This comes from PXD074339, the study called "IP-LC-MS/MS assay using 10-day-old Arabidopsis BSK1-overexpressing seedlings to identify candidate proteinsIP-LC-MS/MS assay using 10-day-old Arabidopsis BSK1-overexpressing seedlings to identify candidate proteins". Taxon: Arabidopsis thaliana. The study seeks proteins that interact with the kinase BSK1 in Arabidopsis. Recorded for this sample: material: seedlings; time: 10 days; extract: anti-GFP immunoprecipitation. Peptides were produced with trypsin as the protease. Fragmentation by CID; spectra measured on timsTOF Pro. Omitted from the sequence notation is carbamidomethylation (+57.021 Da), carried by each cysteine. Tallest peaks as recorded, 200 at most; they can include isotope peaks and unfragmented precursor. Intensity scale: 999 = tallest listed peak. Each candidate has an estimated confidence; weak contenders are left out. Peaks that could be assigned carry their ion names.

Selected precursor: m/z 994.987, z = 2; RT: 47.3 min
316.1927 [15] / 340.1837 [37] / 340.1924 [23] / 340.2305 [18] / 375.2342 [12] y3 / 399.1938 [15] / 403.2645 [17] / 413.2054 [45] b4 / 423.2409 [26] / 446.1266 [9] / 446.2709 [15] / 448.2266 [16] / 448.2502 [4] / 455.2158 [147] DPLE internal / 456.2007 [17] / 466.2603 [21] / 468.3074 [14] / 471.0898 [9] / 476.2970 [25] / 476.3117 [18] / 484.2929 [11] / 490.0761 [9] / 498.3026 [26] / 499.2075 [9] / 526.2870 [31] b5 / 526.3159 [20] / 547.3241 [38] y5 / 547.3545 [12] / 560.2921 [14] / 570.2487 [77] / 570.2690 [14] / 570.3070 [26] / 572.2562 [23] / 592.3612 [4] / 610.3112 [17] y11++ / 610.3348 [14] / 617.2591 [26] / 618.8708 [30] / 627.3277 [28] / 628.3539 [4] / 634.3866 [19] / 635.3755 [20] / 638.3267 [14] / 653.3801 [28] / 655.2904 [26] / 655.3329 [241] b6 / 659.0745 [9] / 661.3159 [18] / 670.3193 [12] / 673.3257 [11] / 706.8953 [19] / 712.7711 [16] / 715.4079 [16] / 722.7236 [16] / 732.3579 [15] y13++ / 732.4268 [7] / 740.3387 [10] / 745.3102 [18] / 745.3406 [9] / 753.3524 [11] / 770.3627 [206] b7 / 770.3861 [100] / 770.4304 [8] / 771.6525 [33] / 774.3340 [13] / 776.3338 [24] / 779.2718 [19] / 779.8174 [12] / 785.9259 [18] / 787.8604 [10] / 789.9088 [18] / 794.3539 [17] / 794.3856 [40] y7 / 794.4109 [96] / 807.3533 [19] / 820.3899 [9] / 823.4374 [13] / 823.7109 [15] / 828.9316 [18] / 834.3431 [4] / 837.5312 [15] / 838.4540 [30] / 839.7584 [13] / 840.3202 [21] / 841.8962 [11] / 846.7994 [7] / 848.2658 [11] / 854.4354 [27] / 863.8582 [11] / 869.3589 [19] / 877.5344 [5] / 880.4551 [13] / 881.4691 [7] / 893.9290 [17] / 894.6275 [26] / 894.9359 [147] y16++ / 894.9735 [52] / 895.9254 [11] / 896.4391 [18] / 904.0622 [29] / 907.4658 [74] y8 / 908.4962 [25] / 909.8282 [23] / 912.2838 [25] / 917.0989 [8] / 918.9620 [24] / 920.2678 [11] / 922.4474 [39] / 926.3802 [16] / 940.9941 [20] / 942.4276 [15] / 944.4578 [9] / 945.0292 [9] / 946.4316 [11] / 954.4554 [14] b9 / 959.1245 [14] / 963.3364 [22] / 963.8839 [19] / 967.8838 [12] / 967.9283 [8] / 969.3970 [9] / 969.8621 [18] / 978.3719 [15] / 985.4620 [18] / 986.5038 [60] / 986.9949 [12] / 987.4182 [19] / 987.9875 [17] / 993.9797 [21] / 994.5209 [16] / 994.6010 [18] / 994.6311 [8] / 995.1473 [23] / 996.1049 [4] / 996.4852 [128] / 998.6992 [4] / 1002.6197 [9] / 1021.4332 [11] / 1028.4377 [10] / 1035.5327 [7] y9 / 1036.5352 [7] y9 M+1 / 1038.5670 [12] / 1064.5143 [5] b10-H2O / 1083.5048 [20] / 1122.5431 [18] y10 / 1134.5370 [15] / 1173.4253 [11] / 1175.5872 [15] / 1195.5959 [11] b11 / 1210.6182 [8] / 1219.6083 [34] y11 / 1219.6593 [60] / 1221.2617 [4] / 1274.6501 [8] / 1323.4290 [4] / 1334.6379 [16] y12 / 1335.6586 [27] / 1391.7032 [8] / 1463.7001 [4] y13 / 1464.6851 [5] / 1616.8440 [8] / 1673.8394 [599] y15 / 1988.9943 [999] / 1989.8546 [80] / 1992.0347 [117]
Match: SIDPLEDPSQLCSATLSR, high
Theoretical neutral mass: 1987.9521 Da | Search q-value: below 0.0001 | Measured neutral mass: 1987.959 Da